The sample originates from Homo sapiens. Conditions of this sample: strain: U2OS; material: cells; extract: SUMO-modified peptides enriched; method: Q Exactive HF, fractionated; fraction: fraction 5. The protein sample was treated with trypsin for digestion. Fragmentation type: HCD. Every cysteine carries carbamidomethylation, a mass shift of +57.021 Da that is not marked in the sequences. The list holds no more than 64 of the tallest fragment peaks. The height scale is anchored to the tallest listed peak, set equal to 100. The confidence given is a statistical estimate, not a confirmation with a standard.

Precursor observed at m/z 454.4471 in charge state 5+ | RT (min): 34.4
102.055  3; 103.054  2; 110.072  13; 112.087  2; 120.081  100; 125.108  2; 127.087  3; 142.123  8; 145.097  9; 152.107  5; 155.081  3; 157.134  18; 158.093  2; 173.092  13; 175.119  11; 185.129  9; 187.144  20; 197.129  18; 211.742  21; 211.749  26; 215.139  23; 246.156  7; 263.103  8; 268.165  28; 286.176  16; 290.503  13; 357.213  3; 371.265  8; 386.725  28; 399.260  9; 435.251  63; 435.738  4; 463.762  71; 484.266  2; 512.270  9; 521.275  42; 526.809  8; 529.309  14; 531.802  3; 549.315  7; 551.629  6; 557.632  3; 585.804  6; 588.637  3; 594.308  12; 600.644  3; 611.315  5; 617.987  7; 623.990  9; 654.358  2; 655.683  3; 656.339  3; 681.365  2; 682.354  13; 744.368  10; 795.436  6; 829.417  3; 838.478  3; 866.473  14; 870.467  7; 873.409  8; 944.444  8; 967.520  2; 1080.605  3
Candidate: LTALAEDRPLFDGPSRPSVAR 99%
Modified residues: none | Theoretical neutral mass: 2267.2022 Da | Explained intensity: 74% | Bond coverage: 13 of 20
Fragment ions:
102.055  3 (Imm-E); 103.054  2 (n/a); 110.072  13 (n/a); 112.087  2 (Imm-R-NH3); 120.081  100 (Imm-F); 125.108  2 (n/a); 127.087  3 (int GP-CO); 142.123  8 (n/a); 145.097  9 (int TA-CO); 152.107  5 (n/a); 155.081  3 (int GP); 157.134  18 (int AL-CO); 158.093  2 (y1-NH3); 173.092  13 (int TA); 175.119  11 (y1); 185.129  9 (int AL); 187.144  20 (a2); 197.129  18 (b2-H2O); 211.742  21 (n/a); 211.749  26 (n/a); 215.139  23 (b2); 246.156  7 (y2); 263.103  8 (int FD); 268.165  28 (b3-H2O); 286.176  16 (b3); 290.503  13 (y8+++); 357.213  3 (int TALA); 371.265  8 (a4); 386.725  28 (y7++); 399.260  9 (b4); 435.251  63 (y8++); 435.738  4 (b8++); 463.762  71 (y9++); 484.266  2 (b9++); 512.270  9 (y10-H2O++); 521.275  42 (y10++); 526.809  8 (n/a); 529.309  14 (y5); 531.802  3 (b10-H2O++); 549.315  7 (n/a); 551.629  6 (n/a); 557.632  3 (n/a); 585.804  6 (y11-H2O++); 588.637  3 (n/a); 594.308  12 (n/a); 600.644  3 (n/a); 611.315  5 (n/a); 617.987  7 (n/a); 623.990  9 (y17+++); 654.358  2 (n/a); 655.683  3 (n/a); 656.339  3 (n/a); 681.365  2 (n/a); 682.354  13 (n/a); 744.368  10 (n/a); 795.436  6 (n/a); 829.417  3 (n/a); 838.478  3 (n/a); 866.473  14 (n/a); 870.467  7 (b8); 873.409  8 (n/a); 944.444  8 (n/a); 967.520  2 (b9); 1080.605  3 (b10)